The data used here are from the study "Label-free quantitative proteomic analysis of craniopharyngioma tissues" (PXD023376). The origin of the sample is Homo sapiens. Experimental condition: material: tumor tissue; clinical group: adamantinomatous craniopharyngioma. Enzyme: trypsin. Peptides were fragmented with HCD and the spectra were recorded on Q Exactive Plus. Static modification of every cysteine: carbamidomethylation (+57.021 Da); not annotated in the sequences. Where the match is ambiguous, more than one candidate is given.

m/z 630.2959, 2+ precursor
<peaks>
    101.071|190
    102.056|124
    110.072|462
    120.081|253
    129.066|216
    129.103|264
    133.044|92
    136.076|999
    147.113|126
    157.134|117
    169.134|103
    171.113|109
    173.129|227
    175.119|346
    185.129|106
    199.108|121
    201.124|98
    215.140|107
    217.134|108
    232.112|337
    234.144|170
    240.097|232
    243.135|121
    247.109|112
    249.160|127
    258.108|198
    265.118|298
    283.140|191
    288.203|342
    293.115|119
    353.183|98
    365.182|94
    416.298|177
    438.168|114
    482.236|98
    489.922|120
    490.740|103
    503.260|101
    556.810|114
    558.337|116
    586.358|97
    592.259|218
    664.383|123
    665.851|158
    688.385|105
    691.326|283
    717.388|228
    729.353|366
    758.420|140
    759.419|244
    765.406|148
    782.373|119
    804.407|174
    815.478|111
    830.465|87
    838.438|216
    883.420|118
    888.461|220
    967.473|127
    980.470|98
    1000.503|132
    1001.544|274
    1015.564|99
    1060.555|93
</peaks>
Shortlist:
1) EYYLVNEDSK | 0.99
Mods: none; Elemental formula: C56H82N12O21; Calculated monoisotopic mass: 1258.5717 Da; Mass error: +4.4 ppm; Cleavages seen: 7 of 9; Observed mass: 1258.577 Da; Order not shown by the fragments: E1-Y2, E7-D8
Assignments: 147.113 is y1, 234.144 is y2, 592.259 is y5, 691.326 is y6, 804.407 is y7, 967.473 is y8, 293.115 is b2, 782.373 is b6, 129.103 is y1-H2O, 438.168 is b3-H2O, 102.056 is a1, 265.118 is a2, 136.076 is imm(Y)